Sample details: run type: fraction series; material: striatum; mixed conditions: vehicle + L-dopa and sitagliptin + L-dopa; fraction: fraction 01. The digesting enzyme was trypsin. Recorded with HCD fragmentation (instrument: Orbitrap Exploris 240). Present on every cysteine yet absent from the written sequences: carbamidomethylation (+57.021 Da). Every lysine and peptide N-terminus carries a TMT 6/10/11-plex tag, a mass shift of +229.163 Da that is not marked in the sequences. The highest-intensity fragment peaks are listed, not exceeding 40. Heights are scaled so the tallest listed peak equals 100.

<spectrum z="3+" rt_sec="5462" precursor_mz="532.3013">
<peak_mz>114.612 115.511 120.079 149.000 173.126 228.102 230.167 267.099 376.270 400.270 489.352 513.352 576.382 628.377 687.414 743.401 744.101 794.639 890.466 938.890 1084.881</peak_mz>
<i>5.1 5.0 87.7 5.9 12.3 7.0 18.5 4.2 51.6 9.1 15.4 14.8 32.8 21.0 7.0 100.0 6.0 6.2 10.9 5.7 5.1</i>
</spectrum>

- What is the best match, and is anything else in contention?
  LGLDDFESLK, 99%

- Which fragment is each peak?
  b5 (743.401) | imm F (120.079) | y1 (376.270) | y3 (576.382) | b4 (628.377) | intact tag (230.167) | y2 (489.352) | b3 (513.352) | b6 (890.466) | b2 (400.270) | y4-H2O (687.414)

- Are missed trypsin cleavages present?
  No.

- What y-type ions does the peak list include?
  y1, y2 and y3.

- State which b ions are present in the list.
  b2, b3, b4, b5 and b6.

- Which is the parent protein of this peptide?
  Serine/threonine-protein kinase 38-like (Stk38l, Q7TSE6), residues 85 to 94.